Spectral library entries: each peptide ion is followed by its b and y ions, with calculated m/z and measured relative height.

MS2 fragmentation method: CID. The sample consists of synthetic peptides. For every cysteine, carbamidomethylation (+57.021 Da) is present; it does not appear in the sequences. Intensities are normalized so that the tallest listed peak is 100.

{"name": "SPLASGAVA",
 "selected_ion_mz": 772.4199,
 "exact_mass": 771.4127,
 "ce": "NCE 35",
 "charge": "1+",
 "mz": [298.176, 369.213, 404.214, 456.245, 475.251, 513.267, 584.304, 588.335, 683.372],
 "intensity": [1, 4, 2, 3, 3, 3, 34, 1, 100],
 "assignment": ["b3+", "b4+", "y5+", "b5+", "y6+", "b6+", "b7+", "y7+", "b8+"]}

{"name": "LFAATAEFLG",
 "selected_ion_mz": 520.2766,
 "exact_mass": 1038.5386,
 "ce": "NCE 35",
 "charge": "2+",
 "mz": [189.123, 261.160, 332.197, 336.192, 403.234, 465.234, 504.282, 536.271, 575.319, 637.319, 704.361, 708.356, 779.393, 851.430],
 "intensity": [14, 25, 11, 50, 21, 71, 100, 36, 71, 21, 68, 11, 4, 75],
 "assignment": ["y2+", "b2+", "b3+", "y3+", "b4+", "y4+", "b5+", "y5+", "b6+", "y6+", "b7+", "y7+", "y8+", "b8+"]}

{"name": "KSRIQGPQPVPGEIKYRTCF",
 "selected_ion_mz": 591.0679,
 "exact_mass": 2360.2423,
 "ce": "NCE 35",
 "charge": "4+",
 "mz": [326.117, 335.703, 384.230, 396.900, 424.213, 427.165, 437.716, 448.259, 457.236, 458.921, 485.319, 489.587, 494.258, 496.785, 532.273, 539.314, 546.320, 558.779, 564.624, 583.266, 613.378, 623.357, 626.317, 635.816, 645.702, 664.012, 670.399, 679.385, 685.350, 687.878, 716.046, 732.728, 733.877, 745.056, 746.329, 767.452, 797.906, 808.468, 846.432, 874.424, 895.511, 987.508, 1091.632, 1270.625],
 "intensity": [1, 1, 14, 4, 2, 2, 11, 19, 2, 1, 6, 3, 70, 3, 4, 1, 25, 6, 9, 5, 5, 3, 16, 89, 2, 2, 6, 12, 6, 59, 9, 9, 100, 83, 73, 10, 1, 2, 4, 13, 4, 4, 3, 7],
 "assignment": ["y2+", "b6++", "b7++", "b11+++", "y10+++", "y3+", "y6++", "b8++", "y11+++", "b13+++", "b4+", "y12+++", "y7++", "b9++", "y13+++", "b15+++", "b10++", "y8++", "y14+++", "y4+", "b5+", "b12++", "y16+++", "y10++", "b17+++", "y17+++", "b6+", "b18+++", "y11++", "b13++", "y18+++", "b19+++", "y12++", "y19+++", "y5+", "b7+", "y13++", "b15++", "y14++", "y6+", "b8+", "y7+", "b10+", "y10+"]}

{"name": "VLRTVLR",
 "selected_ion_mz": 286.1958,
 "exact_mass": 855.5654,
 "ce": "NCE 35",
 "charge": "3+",
 "mz": [175.119, 185.134, 213.160, 235.658, 322.714, 369.261, 379.256, 470.309],
 "intensity": [4, 10, 5, 2, 56, 2, 100, 1],
 "assignment": ["y1+", "b3++", "b2+", "b4++", "y5++", "b3+", "y6++", "b4+"]}

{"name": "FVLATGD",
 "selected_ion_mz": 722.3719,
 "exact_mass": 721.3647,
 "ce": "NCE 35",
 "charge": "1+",
 "mz": [247.144, 292.114, 360.228, 363.151, 431.265, 476.235, 532.313, 575.304, 589.334],
 "intensity": [18, 12, 28, 29, 58, 60, 100, 3, 51],
 "assignment": ["b2+", "y3+", "b3+", "y4+", "b4+", "y5+", "b5+", "y6+", "b6+"]}

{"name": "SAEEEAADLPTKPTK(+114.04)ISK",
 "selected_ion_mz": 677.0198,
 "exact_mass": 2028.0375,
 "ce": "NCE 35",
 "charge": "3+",
 "mz": [234.145, 288.119, 295.187, 345.711, 347.229, 394.237, 417.162, 508.809, 546.204, 589.367, 613.877, 617.241, 621.796, 670.322, 688.278, 706.909, 742.428, 787.467, 803.305, 806.949, 841.915, 871.470, 898.457, 915.562, 916.389, 935.991, 941.973, 971.510, 1113.663],
 "intensity": [1, 6, 1, 2, 1, 1, 7, 3, 8, 1, 37, 8, 2, 2, 4, 32, 68, 12, 5, 64, 3, 45, 1, 1, 7, 100, 5, 2, 1],
 "assignment": ["y2+", "b3+", "y4++", "y5++", "y3+", "y6++", "b4+", "y8++", "b5+", "y4+", "y10++", "b6+", "b12++", "b13++", "b7+", "y12++", "y13++", "y6+", "b8+", "y14++", "b15++", "y15++", "b16++", "y7+", "b9+", "y16++", "b17++", "y17++", "y9+"]}

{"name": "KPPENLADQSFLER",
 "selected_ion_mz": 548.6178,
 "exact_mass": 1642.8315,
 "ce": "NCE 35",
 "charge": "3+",
 "mz": [175.119, 209.126, 226.155, 282.661, 304.162, 326.177, 340.192, 375.711, 390.206, 417.246, 433.224, 447.719, 452.250, 483.238, 497.254, 539.780, 540.770, 564.314, 566.293, 596.801, 614.304, 651.346, 661.323, 670.846, 679.377, 709.849, 735.367, 750.414, 758.376, 779.405, 865.441, 894.432, 965.469, 993.500, 1080.532],
 "intensity": [6, 2, 8, 7, 25, 15, 20, 40, 17, 76, 45, 31, 4, 17, 49, 12, 24, 95, 12, 5, 23, 100, 4, 11, 38, 11, 12, 46, 2, 24, 33, 46, 7, 6, 2],
 "assignment": ["y1+", "y3++", "b2+", "y4++", "y2+", "y5++", "b6++", "b7++", "y6++", "y3+", "b8++", "y7++", "b4+", "y8++", "b9++", "y9++", "b10++", "y4+", "b5+", "y10++", "b11++", "y5+", "y11++", "b12++", "b6+", "y12++", "b13++", "b7+", "y13++", "y6+", "b8+", "y7+", "y8+", "b9+", "b10+"]}

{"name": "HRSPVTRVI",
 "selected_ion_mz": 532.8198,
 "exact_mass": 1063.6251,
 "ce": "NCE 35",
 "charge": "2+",
 "mz": [231.170, 239.630, 289.164, 294.167, 339.688, 381.199, 386.240, 387.271, 417.738, 464.290, 467.272, 478.252, 488.319, 577.320, 678.368, 684.440, 771.472],
 "intensity": [4, 2, 2, 34, 5, 4, 2, 8, 100, 17, 48, 3, 6, 8, 3, 36, 87],
 "assignment": ["y2+", "b4++", "b5++", "b2+", "b6++", "b3+", "y7++", "y3+", "b7++", "y8++", "b8++", "b4+", "y4+", "b5+", "b6+", "y6+", "y7+"]}

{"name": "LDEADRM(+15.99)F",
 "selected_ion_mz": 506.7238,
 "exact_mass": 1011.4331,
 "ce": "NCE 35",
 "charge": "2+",
 "mz": [166.086, 229.118, 313.122, 358.161, 392.668, 424.184, 429.198, 450.182, 469.223, 544.225, 584.250, 655.287, 700.326, 784.329, 847.361, 899.356],
 "intensity": [14, 57, 14, 21, 21, 36, 21, 14, 29, 7, 50, 57, 14, 100, 14, 21],
 "assignment": ["y1+", "b2+", "y2+", "b3+", "y6++", "b7++", "b4+", "y7++", "y3+", "b5+", "y4+", "y5+", "b6+", "y6+", "b7+", "y7+"]}

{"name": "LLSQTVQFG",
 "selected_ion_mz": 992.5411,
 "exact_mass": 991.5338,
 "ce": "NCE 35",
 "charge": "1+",
 "mz": [314.207, 351.166, 442.266, 450.235, 543.314, 551.282, 642.382, 679.341, 766.373, 770.441, 917.509],
 "intensity": [2, 3, 5, 1, 6, 4, 43, 5, 14, 43, 100],
 "assignment": ["b3+", "y3+", "b4+", "y4+", "b5+", "y5+", "b6+", "y6+", "y7+", "b7+", "b8+"]}

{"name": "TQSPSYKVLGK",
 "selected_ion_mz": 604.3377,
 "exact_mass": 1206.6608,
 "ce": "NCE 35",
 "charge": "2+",
 "mz": [230.114, 317.146, 416.287, 489.785, 544.382, 553.814, 707.445, 891.530, 978.562, 1004.541, 1061.563],
 "intensity": [31, 19, 8, 42, 4, 4, 4, 85, 100, 12, 4],
 "assignment": ["b2+", "b3+", "y4+", "y9++", "y5+", "y10++", "y6+", "y8+", "y9+", "b9+", "b10+"]}

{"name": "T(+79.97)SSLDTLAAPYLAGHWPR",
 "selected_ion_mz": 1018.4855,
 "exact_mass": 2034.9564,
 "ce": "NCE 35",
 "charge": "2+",
 "mz": [458.251, 469.169, 548.788, 584.196, 595.310, 619.825, 652.331, 676.367, 685.244, 723.369, 726.891, 784.404, 789.864, 798.328, 836.453, 840.946, 869.365, 882.903, 884.462, 927.979, 931.430, 940.402, 999.516, 1096.569, 1167.606, 1238.643, 1351.727, 1452.775, 1578.720, 1764.799],
 "intensity": [8, 1, 4, 2, 6, 1, 15, 2, 2, 11, 27, 4, 1, 2, 6, 9, 3, 4, 11, 15, 2, 3, 1, 100, 42, 27, 8, 6, 2, 2],
 "assignment": ["y3+", "b4+", "y9++", "b5+", "y4+", "y11++", "y5+", "y12++", "b6+", "y6+", "y13++", "y14++", "b15++", "b7+", "y7+", "y15++", "b8+", "b16++", "y16++", "y17++", "b17++", "b9+", "y8+", "y9+", "y10+", "y11+", "y12+", "y13+", "b15+", "b16+"]}